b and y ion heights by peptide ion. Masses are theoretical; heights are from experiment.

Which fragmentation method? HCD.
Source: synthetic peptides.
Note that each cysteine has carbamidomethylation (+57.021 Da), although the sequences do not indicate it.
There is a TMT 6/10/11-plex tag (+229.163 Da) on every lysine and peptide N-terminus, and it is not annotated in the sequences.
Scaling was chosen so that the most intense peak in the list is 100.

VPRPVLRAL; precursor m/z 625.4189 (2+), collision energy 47
[132.102]=9 (y1)
[203.139]=7 (y2)
[329.239]=100 (b1)
[334.726]=2 (y6^2)
[340.226]=1 (b4^2)
[359.240]=11 (y3)
[389.760]=3 (b5^2)
[426.291]=3 (b2)
[446.303]=3 (b6^2)
[461.303]=10 (y8^2)
[472.324]=8 (y4)
[524.353]=10 (b7^2)
[559.872]=3 (b8^2)
[571.393]=3 (y5)
[582.393]=5 (b3)
[668.445]=36 (y6)
[891.598]=9 (b6)
[921.599]=9 (y8)

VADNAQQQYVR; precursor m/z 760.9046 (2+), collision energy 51
[175.119]=74 (y1)
[274.187]=11 (y2)
[329.239]=62 (b1)
[400.276]=32 (b2)
[411.217]=1 (y6^2)
[437.251]=7 (y3)
[515.303]=100 (b3)
[565.309]=5 (y4)
[629.346]=84 (b4)
[693.368]=3 (y5)
[700.383]=29 (b5)
[821.426]=2 (y6)
[828.441]=12 (b6)
[892.464]=2 (y7)
[956.500]=2 (b7)
[1006.506]=6 (y8)

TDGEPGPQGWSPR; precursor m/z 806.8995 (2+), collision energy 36
[175.119]=12 (y1)
[272.172]=23 (y2)
[331.218]=17 (b1)
[359.204]=11 (y3)
[446.245]=70 (b2)
[491.249]=3 (y9^2)
[503.266]=17 (b3)
[545.283]=5 (y4)
[602.305]=11 (y5)
[632.309]=95 (b4)
[729.362]=6 (b5)
[730.363]=3 (y6)
[786.383]=26 (b6)
[827.416]=9 (y7)
[884.437]=8 (y8)
[981.490]=100 (y9)
[1011.494]=11 (b8)
[1068.516]=15 (b9)
[1110.533]=5 (y10)
[1167.554]=64 (y11)
[1254.595]=6 (b10)
[1282.581]=12 (y12)
[1341.627]=5 (b11)

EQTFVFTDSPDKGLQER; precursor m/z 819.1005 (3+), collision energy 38
[175.119]=36 (y1)
[304.162]=5 (y2)
[359.213]=30 (b1)
[432.220]=5 (y3)
[480.295]=80 (y6^2)
[487.271]=25 (b2)
[537.809]=6 (y7^2)
[545.304]=3 (y4)
[586.335]=16 (y8^2)
[588.319]=36 (b3)
[602.326]=12 (y5)
[629.851]=100 (y9^2)
[687.365]=4 (y10^2)
[735.387]=52 (b4)
[737.889]=5 (y11^2)
[811.423]=7 (y12^2)
[834.456]=41 (b5)
[860.957]=4 (y13^2)
[927.488]=2 (b12^2)
[934.491]=5 (y14^2)
[955.999]=2 (b13^2)
[959.584]=11 (y6)
[981.524]=10 (b6)
[985.015]=2 (y15^2)
[1012.541]=2 (b14^2)
[1049.044]=2 (y16^2)
[1074.610]=2 (y7)
[1076.570]=2 (b15^2)
[1082.572]=3 (b7)
[1141.091]=7 (b16^2)
[1171.663]=6 (y8)
[1197.599]=19 (b8)
[1258.695]=7 (y9)
[1284.631]=3 (b9)
[1373.722]=2 (y10)
[1474.770]=3 (y11)
[1496.711]=2 (b11)
[1621.838]=3 (y12)

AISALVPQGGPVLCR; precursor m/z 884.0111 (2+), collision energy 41
[175.119]=27 (y1)
[301.207]=100 (b1)
[335.150]=8 (y2)
[414.291]=42 (b2)
[448.234]=7 (y3)
[492.258]=3 (y9^2)
[501.323]=63 (b3)
[547.302]=1 (y4)
[572.361]=98 (b4)
[644.355]=7 (y5)
[685.445]=85 (b5)
[701.376]=8 (y6)
[758.398]=12 (y7)
[784.513]=42 (b6)
[886.456]=4 (y8)
[983.509]=62 (y9)
[1082.578]=13 (y10)
[1123.667]=2 (b10)
[1195.662]=9 (y11)
[1266.699]=7 (y12)
[1353.731]=16 (y13)
[1466.815]=7 (y14)

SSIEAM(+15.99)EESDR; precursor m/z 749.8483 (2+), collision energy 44
[175.119]=100 (y1)
[290.146]=9 (y2)
[317.202]=27 (b1)
[377.178]=30 (y3)
[404.234]=36 (b2)
[506.221]=23 (y4)
[517.318]=29 (b3)
[635.263]=11 (y5)
[646.361]=59 (b4)
[717.398]=38 (b5)

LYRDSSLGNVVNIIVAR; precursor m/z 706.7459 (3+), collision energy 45
[175.119]=80 (y1)
[246.156]=15 (y2)
[331.713]=5 (b3^2)
[343.254]=30 (b1)
[345.224]=12 (y3)
[389.226]=15 (b4^2)
[432.742]=2 (b5^2)
[458.309]=19 (y4)
[476.258]=5 (b6^2)
[506.318]=14 (b2)
[532.801]=5 (b7^2)
[561.311]=21 (b8^2)
[571.393]=13 (y5)
[618.333]=100 (b9^2)
[662.419]=3 (b3)
[667.867]=37 (b10^2)
[685.436]=32 (y6)
[717.401]=17 (b11^2)
[774.423]=30 (b12^2)
[784.504]=25 (y7)
[864.478]=3 (b5)
[883.572]=6 (y8)
[888.492]=4 (y16^2)
[951.510]=5 (b6)
[997.615]=6 (y9)
[1054.637]=15 (y10)
[1121.615]=8 (b8)
[1167.721]=4 (y11)
[1235.658]=24 (b9)
[1254.753]=4 (y12)
[1334.727]=3 (b10)
[1341.785]=5 (y13)
[1456.812]=3 (y14)

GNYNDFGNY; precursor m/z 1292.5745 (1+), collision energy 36
[287.192]=23 (b1)
[401.235]=46 (b2)
[564.298]=20 (b3)
[678.341]=28 (b4)
[793.368]=100 (b5)
[940.436]=8 (b6)
[997.458]=8 (b7)
[1111.501]=5 (b8)

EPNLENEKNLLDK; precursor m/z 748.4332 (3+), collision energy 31
[359.213]=67 (b1)
[376.276]=53 (y1)
[491.303]=11 (y2)
[570.308]=4 (b3)
[594.889]=21 (y6^2)
[604.387]=12 (y3)
[659.411]=5 (y7^2)
[683.393]=4 (b4)
[706.893]=14 (b8^2)
[716.432]=19 (y8^2)
[717.471]=9 (y4)
[763.914]=12 (b9^2)
[780.953]=7 (y9^2)
[812.435]=9 (b5)
[820.456]=14 (b10^2)
[831.514]=11 (y5)
[837.496]=5 (y10^2)
[876.998]=11 (b11^2)
[894.517]=2 (y11^2)
[926.478]=4 (b6)
[934.512]=61 (b12^2)
[943.043]=100 (y12^2)
[1055.521]=7 (b7)

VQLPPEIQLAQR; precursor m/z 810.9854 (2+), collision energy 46
[175.119]=29 (y1)
[303.178]=6 (y2)
[329.239]=81 (b1)
[374.215]=7 (y3)
[457.297]=100 (b2)
[487.299]=6 (y4)
[570.381]=43 (b3)
[615.357]=4 (y5)
[667.434]=2 (b4)
[728.441]=15 (y6)
[857.484]=3 (y7)
[893.529]=11 (b6)
[954.537]=7 (y8)
[1006.613]=2 (b7)
[1051.589]=17 (y9)
[1164.674]=3 (y10)
[1292.732]=2 (y11)